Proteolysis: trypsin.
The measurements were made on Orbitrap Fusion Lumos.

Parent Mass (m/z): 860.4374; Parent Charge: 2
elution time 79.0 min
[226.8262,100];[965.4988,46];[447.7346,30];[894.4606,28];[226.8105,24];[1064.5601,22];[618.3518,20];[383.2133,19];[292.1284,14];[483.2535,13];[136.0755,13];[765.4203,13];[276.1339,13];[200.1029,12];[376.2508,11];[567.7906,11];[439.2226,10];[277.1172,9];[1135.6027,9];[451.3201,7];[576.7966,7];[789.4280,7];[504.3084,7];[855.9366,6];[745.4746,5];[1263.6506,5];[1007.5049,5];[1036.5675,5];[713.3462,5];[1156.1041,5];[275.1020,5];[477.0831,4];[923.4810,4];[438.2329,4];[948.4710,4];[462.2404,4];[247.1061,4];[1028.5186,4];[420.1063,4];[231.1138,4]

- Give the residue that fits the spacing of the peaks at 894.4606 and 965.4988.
  That is a gap of 71.0382, so it matches alanine (A) (residue mass 71.0371).

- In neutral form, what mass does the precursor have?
  Evaluating 2 × (m/z − 1.00728) gives 1718.860 Da.

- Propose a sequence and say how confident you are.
  1) [TMTpro]-AQNFEAVAQYQF | confident, 99%

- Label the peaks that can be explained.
  b6+ = 965.50 | b5+ = 894.46 | b7+ = 1064.56 | b3+ = 618.35 | immonium Y = 136.08 | b4+ = 765.42 | y2-H2O+ = 276.13 | b1+ = 376.25 | y2-NH3+ = 277.12 | b8+ = 1135.60 | b2+ = 504.31 | b9+ = 1263.65 | a7+ = 1036.57 | b6-NH3+ = 948.47

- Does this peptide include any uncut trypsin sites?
  Zero missed sites.